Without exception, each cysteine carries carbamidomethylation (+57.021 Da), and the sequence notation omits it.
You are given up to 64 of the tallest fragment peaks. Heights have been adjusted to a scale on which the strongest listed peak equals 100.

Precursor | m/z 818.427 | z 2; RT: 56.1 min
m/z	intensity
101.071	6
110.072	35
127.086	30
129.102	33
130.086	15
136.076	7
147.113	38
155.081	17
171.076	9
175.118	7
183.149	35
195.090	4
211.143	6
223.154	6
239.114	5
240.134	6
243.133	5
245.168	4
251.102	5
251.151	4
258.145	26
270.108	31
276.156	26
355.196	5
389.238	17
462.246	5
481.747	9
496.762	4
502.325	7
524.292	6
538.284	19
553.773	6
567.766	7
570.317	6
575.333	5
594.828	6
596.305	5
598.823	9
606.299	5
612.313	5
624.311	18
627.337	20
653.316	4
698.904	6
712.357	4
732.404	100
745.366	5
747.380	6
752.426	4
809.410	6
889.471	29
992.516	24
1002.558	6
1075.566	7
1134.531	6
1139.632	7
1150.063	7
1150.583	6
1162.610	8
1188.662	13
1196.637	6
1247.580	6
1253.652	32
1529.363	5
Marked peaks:
147.113 → y1 +K
276.156 → y2 +E
389.238 → y3 +L
502.325 → y4 +L
752.426 → y6 +SY
889.471 → y7 +H
1002.558 → y8 +I
1139.632 → y9 +H
570.317 → y9++
1196.637 → y10 +G
598.823 → y10++
1253.652 → y11 +G
627.337 → y11++
732.404 → y13++ +PI
270.108 → b3 +GDP
747.380 → b8
1134.531 → b11 +HSY
567.766 → b11++
624.311 → b12++ +L
745.366 → b14++ +LE
129.102 → y1-H2O
130.086 → y1-NH3
258.145 → y2-H2O
809.410 → parent-H2O++
183.149 → int(PI-CO)
211.143 → int(PI)
223.154 → int(HI-CO)
243.133 → int(LE)
251.102 → int(SY)
251.151 → int(HI)
462.246 → int(PIGGH)
575.333 → int(PIGGHI)
110.072 → immonium H
136.076 → immonium Y
Top hit: GDPIGGHIHSYLLEK, probability 99%
Modified residues: none | Backbone bonds with an ion: 12 of 14 | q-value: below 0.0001 | Protein match: Unconventional myosin-Ig (MYO1G, B0I1T2) | Location: 174-188 | Organism: Homo sapiens | Precursor neutral mass: 1634.839 Da

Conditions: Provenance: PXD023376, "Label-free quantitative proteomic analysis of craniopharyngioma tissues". The specimen is from Homo sapiens. Experimental condition: material: tumor tissue; clinical group: papillary craniopharyngioma. For digestion, trypsin was used. Measured on Q Exactive Plus (HCD).